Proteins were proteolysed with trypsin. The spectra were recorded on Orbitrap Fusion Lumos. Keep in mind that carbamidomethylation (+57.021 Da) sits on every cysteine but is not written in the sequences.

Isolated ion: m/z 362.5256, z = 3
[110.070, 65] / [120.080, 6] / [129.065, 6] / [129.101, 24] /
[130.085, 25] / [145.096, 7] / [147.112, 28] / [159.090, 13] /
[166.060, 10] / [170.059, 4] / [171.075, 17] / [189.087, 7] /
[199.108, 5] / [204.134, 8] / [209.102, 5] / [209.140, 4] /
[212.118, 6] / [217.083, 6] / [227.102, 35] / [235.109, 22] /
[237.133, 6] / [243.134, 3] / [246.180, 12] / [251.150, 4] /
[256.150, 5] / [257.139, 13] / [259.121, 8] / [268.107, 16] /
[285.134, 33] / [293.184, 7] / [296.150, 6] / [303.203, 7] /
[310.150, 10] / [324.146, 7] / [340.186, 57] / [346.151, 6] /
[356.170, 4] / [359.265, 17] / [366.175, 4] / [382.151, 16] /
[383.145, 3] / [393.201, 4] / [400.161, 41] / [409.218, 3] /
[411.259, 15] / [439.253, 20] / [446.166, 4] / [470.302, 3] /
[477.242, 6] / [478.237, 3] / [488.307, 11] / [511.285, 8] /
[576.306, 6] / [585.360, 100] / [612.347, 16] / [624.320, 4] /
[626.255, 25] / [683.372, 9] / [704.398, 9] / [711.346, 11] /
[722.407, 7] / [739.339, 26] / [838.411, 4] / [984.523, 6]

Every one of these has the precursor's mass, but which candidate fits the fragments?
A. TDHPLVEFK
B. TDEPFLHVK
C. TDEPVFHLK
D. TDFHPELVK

Option D: TDFHPELVK. b and y ions with a match: 4 for A, 4 for B, 3 for C and 9 for D.

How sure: 99%
Peak identities: imm. H (110.07) | imm. F (120.08) | y1-H2O (129.10) | y1-NH3 (130.09) | y1 (147.11) | a2 (189.09) | b2 (217.08) | y2 (246.18) | y5 2+ (293.18) | PEL internal (340.19) | y3 (359.27) | DFH internal (400.16) | PELV internal (439.25) | y4-H2O (470.30) | HPEL internal (477.24) | y4 (488.31) | y5 (585.36) | y6-H2O (704.40) | y6 (722.41) | y8 (984.52)